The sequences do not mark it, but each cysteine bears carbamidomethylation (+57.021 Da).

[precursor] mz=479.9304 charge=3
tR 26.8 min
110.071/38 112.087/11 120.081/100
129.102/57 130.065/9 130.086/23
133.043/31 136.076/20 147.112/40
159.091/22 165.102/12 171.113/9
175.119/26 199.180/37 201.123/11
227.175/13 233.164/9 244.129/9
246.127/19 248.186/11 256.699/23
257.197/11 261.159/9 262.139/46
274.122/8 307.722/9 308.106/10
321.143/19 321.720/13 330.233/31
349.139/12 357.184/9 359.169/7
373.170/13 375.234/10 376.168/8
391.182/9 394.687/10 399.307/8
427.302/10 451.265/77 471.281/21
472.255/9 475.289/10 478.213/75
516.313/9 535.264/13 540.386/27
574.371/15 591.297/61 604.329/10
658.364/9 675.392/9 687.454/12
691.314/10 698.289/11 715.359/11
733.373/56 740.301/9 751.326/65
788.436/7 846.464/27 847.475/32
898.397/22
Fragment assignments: y1 147.112; y2 262.139; y3 391.182; y4 478.213; y5 591.297; y6 751.326; y6^2 376.168; y7 898.397; b2 257.197; b2^2 129.102; b4 427.302; b5 540.386; b6 687.454; y1-17 130.086; y2-18 244.129; y3-18 373.170; a4 399.307; int AV 171.113; int LS 201.123; int LF-28 233.164; int CL-28 246.127; int LF 261.159; int CL 274.122; int FC 308.106; imm F 120.081; imm C(cam) 133.043
Candidate peptides:
#1 KKAVLFCLSEDK, 99%
Formula: C64H108N16O19S; Precursor error: -0.3 ppm; Bonds covered: 9 of 11; Protein: Cofilin-1 (CFL1, P23528); Protein positions: 33-44; Organism: Homo sapiens

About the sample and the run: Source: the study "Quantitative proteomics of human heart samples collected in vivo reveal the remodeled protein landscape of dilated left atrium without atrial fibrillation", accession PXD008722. The origin of the sample is Homo sapiens. Recorded for this sample: material: right atrium biopsy; clinical group: mitral valve regurgitation; fraction: 2. Proteolytic enzyme: trypsin. Mass spectrometer: Q Exactive. Fragmentation method: HCD.